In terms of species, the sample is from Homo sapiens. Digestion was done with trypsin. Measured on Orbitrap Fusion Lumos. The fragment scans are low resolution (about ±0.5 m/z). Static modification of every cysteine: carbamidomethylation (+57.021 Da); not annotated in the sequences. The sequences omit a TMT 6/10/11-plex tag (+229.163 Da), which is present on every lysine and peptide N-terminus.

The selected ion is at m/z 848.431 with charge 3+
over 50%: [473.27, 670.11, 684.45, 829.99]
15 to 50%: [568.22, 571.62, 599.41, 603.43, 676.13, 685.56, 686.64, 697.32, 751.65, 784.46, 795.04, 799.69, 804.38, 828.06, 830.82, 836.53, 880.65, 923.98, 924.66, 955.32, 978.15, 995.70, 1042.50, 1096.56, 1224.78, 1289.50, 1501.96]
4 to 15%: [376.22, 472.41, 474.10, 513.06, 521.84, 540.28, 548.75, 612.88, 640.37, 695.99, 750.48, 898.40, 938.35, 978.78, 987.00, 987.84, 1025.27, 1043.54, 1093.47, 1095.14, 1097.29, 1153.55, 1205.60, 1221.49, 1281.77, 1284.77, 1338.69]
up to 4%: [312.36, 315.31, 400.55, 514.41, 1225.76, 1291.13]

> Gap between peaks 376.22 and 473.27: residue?
Here the gap is 97.05, a match for proline (P) with its residue mass of 97.05.

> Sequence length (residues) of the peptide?
21 residues in total.

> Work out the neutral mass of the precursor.
2542.271 Da, i.e. (m/z − 1.00728) × 3.

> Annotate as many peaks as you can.
376.22 (y1+); 473.27 (y2+); 640.37 (y3+); 697.32 (y4+); 784.46 (y5+); 898.40 (y6+); 955.32 (y7+); 1042.50 (y8+); 521.84 (y8++); 1205.60 (y9+); 603.43 (y9++); 695.99 (y12++); 472.41 (b2+); 571.62 (b3+); 684.45 (b4+); 995.70 (b7+); 1096.56 (b8+); 1153.55 (b9+); 1224.78 (b10+); 612.88 (b10++); 1281.77 (b11+); 1338.69 (b12+); 670.11 (b12++); 1501.96 (b13+); 751.65 (b13++); 795.04 (b14++); 923.98 (b17++); 599.41 (y4-H3PO4+); 978.15 (y18-H2O++); 315.31 (a1+); 880.65 (b6+ or b16++); 938.35 (y18-H3PO4++ or y7-NH3+); 987.00 (y18++ or b19-H3PO4++); 474.10 (y2+ isotope); 685.56 (b4+ isotope); 1043.54 (y8+ isotope); 1225.76 (b10+ isotope)

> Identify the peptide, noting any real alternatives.
IEVLPVDTGAGGYSGNSGS(+79.97)PK (0.99)

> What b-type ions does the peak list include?
b2, b3, b4, b7, b8, b9, b10, b11, b12, b13, b14 and b17.